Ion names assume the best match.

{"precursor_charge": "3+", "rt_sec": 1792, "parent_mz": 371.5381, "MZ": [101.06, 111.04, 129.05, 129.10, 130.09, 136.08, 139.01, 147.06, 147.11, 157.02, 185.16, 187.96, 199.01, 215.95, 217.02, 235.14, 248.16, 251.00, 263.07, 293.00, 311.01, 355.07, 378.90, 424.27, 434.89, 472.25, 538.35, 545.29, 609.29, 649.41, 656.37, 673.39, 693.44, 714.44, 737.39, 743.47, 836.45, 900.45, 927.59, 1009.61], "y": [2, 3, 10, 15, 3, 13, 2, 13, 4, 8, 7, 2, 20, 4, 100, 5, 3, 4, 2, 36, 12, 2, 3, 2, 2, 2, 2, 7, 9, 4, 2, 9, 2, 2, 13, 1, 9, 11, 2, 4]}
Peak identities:
y1: 147.11
y2: 248.16
y5: 609.29
y6: 737.39
y7: 900.45
y1-H2O: 129.10
y1-NH3: 130.09
y5-CH4SO: 545.29
y6-CH4SO: 673.39
y7-CH4SO: 836.45
a2: 185.16
imm. Y: 136.08
Rank 1: IVYKDM(+15.99)VTK (confidence 0.99)
PTMs: oxidation on M6 | Precursor mass error: -2.0 ppm | Matched intensity: 29% | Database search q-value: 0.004 | Stretches of unproven order: I1-V2, D5-V7

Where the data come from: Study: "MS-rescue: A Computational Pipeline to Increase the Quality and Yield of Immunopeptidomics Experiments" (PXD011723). The sample comes from Homo sapiens. The samples were not digested with a protease. Recorded on Orbitrap Fusion Lumos.